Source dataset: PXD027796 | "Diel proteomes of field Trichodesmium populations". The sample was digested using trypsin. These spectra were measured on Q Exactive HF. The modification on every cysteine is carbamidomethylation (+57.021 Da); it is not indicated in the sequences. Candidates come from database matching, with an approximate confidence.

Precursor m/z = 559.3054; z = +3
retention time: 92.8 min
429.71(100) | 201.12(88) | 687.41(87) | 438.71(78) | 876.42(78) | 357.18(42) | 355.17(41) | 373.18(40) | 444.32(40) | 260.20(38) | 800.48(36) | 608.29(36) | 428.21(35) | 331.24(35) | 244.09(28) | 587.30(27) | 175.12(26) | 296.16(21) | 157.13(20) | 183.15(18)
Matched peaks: 260.20 is y2, 331.24 is y3, 444.32 is y4, 687.41 is y6, 800.48 is y7, 373.18 is b3, 876.42 is b7, 438.71 is b7++, 355.17 is b3-H2O, 429.71 is b7-H2O++, 608.29 is b10-NH3++, 244.09 is internal NE, 357.18 is internal INE, 428.21 is internal NELA
Putative peptide: ESRPYKDINELAIK [0.90]
Theoretical neutral mass: 1674.8941 Da
Matched intensity: 78%
Order not shown by the fragments: E1-R3, P4-D7, N9-E10, I13-K14